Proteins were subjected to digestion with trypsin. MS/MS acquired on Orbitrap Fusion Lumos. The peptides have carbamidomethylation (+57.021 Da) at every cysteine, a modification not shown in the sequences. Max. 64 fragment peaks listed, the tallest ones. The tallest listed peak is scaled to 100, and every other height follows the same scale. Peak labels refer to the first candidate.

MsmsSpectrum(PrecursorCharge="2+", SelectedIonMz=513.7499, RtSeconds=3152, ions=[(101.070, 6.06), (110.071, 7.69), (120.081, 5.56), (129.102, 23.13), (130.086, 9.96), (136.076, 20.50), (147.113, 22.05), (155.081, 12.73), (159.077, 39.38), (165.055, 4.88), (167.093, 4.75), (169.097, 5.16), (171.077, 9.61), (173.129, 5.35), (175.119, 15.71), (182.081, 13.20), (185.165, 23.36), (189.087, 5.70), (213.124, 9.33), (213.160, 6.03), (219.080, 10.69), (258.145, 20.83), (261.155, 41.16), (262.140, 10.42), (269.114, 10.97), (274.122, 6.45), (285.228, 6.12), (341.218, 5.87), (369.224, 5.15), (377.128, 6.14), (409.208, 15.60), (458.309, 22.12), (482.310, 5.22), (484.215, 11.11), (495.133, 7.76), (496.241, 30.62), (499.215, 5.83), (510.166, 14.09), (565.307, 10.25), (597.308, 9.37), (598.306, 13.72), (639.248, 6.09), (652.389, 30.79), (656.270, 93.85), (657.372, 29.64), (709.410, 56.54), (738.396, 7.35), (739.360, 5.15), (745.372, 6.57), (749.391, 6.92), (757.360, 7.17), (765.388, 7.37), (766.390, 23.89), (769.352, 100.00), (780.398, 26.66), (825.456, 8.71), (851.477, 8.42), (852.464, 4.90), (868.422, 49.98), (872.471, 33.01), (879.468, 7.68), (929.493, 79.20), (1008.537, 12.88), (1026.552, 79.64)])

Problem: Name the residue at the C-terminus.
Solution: Lysine (K)

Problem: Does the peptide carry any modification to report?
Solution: No, nothing to report.

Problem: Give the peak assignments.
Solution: 147.11 = y1 +K, 262.14 = y2 +D, 409.21 = y3 +F, 496.24 = y4 +S, 656.27 = y5 +C, 769.35 = y6 +I, 868.42 = y7 +V, 159.08 = b2 +SA, 258.15 = b3 +V, 129.10 = y1-H2O, 130.09 = y1-NH3, 639.25 = y5-NH3, 510.17 = internal CSFD, 120.08 = imm F

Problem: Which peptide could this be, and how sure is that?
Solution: SAVICSFDK (confident)

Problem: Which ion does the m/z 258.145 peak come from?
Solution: The signal at m/z 258.145 is annotated b3: the first 3 residues (SAV), charge 1+.

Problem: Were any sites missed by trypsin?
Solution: None.

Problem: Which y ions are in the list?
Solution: y1, y2, y3, y4, y5, y6 and y7.

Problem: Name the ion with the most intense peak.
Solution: For m/z 769.352, the assignment is y6: the last 6 residues (ICSFDK), charge 1+.